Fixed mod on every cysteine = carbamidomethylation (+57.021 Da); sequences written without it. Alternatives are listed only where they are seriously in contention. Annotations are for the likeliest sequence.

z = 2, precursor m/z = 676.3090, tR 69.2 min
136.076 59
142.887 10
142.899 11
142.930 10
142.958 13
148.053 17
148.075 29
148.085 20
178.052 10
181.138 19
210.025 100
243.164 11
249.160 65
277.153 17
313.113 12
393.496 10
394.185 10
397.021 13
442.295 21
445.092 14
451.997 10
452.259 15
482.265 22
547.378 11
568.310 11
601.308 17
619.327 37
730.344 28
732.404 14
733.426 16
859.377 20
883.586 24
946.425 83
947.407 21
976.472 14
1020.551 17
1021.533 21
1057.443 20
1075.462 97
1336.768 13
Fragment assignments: {"136.076": "Y immonium", "181.138": "y1", "249.160": "a2", "277.153": "b2", "601.308": "y4", "730.344": "y5", "859.377": "y6", "946.425": "y7", "1057.443": "y8-18", "1075.462": "y8"}
Possible identities:
#1 YLESEEYQER(+6.02)	99%
Mods: a heavy SILAC label on R10
Precursor mass error: -0.0 ppm
Share of listed intensity explained: 43%
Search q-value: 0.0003
Source protein: Small ribosomal subunit protein mS40 (MRPS18B, Q9Y676)
Location: 58-67
Taxon: Homo sapiens
Observed mass: 1350.603 Da

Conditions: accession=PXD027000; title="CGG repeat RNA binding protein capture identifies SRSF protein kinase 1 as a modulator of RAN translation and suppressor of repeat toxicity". The sample material stems from Homo sapiens. Triplex SILAC HEK293T, PP7-tagged RNA baits captured with PCP-3xFLAG on M2 FLAG beads; on-bead DTT reduction and trypsin digestion; 50 cm PepMap C18 nano-LC, 180 min gradient; Orbitrap Fusion. Sample details: strain: HEK293T; material: cells; extract: FLAG pull-down of PP7-tagged RNA. Digestion: trypsin. The peptide ions were fragmented by HCD; the mass spectrometer was Orbitrap Fusion.